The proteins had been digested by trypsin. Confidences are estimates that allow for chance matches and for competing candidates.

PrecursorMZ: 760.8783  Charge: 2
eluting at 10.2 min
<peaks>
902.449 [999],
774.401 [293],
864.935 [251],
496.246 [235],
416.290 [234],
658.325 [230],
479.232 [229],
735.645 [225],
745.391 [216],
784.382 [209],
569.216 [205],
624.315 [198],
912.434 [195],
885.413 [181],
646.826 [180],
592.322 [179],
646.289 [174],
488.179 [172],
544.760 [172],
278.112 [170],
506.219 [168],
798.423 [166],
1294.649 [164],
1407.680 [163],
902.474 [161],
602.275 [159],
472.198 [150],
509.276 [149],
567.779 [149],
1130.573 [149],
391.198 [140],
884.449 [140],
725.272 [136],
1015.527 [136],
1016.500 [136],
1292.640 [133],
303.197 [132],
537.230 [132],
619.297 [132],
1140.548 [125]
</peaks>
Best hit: IDYNIQDNEIVGK (confidence 0.99)
Modified residues: none | Molecular formula: C66H105N17O24 | Theoretical neutral mass: 1519.7518 Da | Explained intensity: 41% | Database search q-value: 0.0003 | From protein: SNF2 helicase, putative (ISWI, A0A0Y9XUH4) | Location: 1871-1883 | Species: Plasmodium berghei | Precursor neutral mass: 1519.742 Da
Interpreted peaks:
303.197  y3
416.290  y4
472.198  internal DNEI
506.219  b4
602.275  b5-NH3
619.297  b5
646.826  y11++
774.401  y7
884.449  y8-H2O
885.413  y8-NH3
902.449  y8
1015.527  y9
1292.640  y11
1407.680  y12